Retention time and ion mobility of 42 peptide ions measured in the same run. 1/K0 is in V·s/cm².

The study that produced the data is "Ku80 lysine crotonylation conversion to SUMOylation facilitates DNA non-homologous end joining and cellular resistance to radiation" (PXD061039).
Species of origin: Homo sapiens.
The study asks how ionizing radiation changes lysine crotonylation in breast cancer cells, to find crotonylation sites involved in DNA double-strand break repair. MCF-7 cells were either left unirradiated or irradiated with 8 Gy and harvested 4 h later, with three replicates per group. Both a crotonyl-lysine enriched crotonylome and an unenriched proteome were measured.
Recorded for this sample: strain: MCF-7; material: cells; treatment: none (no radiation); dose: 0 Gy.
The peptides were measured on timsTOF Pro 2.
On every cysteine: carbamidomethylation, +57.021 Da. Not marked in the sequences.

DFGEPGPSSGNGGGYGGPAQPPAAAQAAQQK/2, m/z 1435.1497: 33.2 min, 1/K0 1.331
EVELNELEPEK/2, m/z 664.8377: 31.0 min, 1/K0 0.966
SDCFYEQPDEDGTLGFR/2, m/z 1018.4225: 47.4 min, 1/K0 1.150
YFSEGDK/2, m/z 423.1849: 5.0 min, 1/K0 0.767
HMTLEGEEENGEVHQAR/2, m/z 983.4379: 7.7 min, 1/K0 1.170
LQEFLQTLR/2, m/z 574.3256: 41.3 min, 1/K0 0.927
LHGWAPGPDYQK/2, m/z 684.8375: 15.0 min, 1/K0 0.995
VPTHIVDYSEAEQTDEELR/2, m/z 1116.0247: 34.3 min, 1/K0 1.242
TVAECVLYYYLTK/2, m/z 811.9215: 68.9 min, 1/K0 1.065
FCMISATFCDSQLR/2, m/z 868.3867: 54.6 min, 1/K0 1.096
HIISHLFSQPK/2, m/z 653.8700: 16.4 min, 1/K0 0.982
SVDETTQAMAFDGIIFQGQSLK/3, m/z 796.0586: 73.7 min, 1/K0 1.055
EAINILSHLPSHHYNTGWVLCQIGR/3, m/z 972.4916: 59.2 min, 1/K0 1.077
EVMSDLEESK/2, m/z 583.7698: 15.5 min, 1/K0 0.905
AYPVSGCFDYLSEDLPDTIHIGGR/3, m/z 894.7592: 72.8 min, 1/K0 0.987
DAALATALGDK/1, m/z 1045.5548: 25.2 min, 1/K0 1.246
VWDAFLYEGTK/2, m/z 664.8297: 52.7 min, 1/K0 0.966
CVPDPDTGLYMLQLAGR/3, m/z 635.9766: 69.8 min, 1/K0 0.975
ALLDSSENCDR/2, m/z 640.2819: 11.0 min, 1/K0 0.949
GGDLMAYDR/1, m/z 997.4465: 15.9 min, 1/K0 1.218
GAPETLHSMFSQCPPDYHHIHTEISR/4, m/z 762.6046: 36.4 min, 1/K0 0.956
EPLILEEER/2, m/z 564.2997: 28.4 min, 1/K0 0.925
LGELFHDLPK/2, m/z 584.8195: 37.1 min, 1/K0 0.937
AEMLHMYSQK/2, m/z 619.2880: 12.3 min, 1/K0 0.926
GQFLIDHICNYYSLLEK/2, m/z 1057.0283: 71.1 min, 1/K0 1.246
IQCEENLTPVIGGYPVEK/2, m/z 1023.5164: 47.4 min, 1/K0 1.174
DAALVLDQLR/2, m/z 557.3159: 48.6 min, 1/K0 0.887
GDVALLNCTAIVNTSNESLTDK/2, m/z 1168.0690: 55.3 min, 1/K0 1.289
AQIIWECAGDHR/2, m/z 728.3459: 20.1 min, 1/K0 1.021
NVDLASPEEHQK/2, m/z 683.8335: 7.5 min, 1/K0 0.985
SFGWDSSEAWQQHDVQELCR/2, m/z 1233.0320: 48.7 min, 1/K0 1.287
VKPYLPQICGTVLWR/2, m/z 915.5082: 58.5 min, 1/K0 1.146
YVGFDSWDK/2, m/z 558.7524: 35.5 min, 1/K0 0.893
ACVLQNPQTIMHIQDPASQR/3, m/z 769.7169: 43.2 min, 1/K0 0.935
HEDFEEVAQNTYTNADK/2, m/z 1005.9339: 27.1 min, 1/K0 1.152
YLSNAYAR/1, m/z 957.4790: 8.4 min, 1/K0 1.137
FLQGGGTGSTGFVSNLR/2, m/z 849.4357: 40.8 min, 1/K0 1.104
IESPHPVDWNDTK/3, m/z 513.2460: 19.4 min, 1/K0 0.840
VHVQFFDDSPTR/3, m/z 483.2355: 28.5 min, 1/K0 0.791
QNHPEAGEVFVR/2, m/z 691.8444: 11.3 min, 1/K0 0.980
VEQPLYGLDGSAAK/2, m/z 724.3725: 29.9 min, 1/K0 1.014
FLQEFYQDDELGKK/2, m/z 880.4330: 38.7 min, 1/K0 1.140